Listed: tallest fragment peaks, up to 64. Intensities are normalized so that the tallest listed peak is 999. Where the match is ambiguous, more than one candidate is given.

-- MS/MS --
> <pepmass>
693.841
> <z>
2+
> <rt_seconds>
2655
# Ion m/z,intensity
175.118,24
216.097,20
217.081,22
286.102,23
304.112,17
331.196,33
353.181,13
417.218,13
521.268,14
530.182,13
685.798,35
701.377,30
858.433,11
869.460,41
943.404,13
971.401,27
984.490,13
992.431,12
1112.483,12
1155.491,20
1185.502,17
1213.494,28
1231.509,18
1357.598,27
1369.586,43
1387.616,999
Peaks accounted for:
869.460	y9
331.196	y3
701.377	y7
286.102	b3-H2O
217.081	b2
304.112	b3
984.490	y10
Rank 1: TDSVDPAPSSVPSK 0.90
Molecular formula: C58H95N15O24
Monoisotopic mass: 1385.6674 Da
Share of listed intensity explained: 12%
Bonds covered: 6 of 13
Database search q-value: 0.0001
Residues the ladder does not order: T1-D2, P6-A7, P8-V11, P12-K14

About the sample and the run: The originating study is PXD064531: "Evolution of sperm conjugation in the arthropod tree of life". Conditions of this sample: organism: Cuerna striata; material: spermatostyles (pooled from several males); extract: SDS-PAGE gel slice, in-gel tryptic digest; fraction: gel slice 2. Digestion of the proteins employed trypsin. Measurements were performed with Orbitrap Fusion Lumos as the instrument.